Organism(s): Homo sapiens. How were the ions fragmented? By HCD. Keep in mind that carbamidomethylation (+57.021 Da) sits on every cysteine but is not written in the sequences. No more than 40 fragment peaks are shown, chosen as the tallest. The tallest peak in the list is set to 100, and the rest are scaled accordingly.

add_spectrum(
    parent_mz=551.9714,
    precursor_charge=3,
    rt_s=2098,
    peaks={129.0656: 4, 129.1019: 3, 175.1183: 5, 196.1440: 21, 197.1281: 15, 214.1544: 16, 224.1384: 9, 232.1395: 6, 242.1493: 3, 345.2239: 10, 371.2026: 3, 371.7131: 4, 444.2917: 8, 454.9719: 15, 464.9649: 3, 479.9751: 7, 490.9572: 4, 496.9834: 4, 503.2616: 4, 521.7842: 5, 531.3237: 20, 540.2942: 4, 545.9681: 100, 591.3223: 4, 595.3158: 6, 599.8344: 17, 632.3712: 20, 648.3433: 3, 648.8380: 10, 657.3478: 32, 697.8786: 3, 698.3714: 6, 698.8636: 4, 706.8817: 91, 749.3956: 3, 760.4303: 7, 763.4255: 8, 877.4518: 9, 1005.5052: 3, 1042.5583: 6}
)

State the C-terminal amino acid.
Arginine, i.e. R.

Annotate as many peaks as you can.
175.1183 -> y1 +R; 232.1395 -> y2 +G; 345.2239 -> y3 +I; 444.2917 -> y4 +V; 531.3237 -> y5 +S; 632.3712 -> y6 +T; 760.4303 -> y7 +Q; 1042.5583 -> y10 +PGQ; 521.7842 -> y10++; 599.8344 -> y11++ +R; 657.3478 -> y12++ +D; 706.8817 -> y13++ +V; 763.4255 -> y14++ +I; 242.1493 -> b2 +QI; 371.7131 -> y7-H2O++; 591.3223 -> y11-NH3++; 648.3433 -> y12-H2O++; 648.8380 -> y12-NH3++; 697.8786 -> y13-H2O++; 698.3714 -> y13-NH3++; 224.1384 -> b2-H2O; 595.3158 -> b5-NH3; 749.3956 -> b7-NH3; 877.4518 -> b8-NH3; 1005.5052 -> b9-NH3; 503.2616 -> b9-NH3++; 214.1544 -> a2; 545.9681 -> p-H2O+++; 371.2026 -> int VDR

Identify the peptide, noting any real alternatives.
QIVDRPGQQTSVIGR
ID confidence: 0.99
Next best: none found

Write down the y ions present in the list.
y1, y2, y3, y4, y5, y6, y7, y10, y11, y12, y13 and y14.

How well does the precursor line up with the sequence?
The theoretical m/z is 551.9725, which gives an error of -2.1 ppm.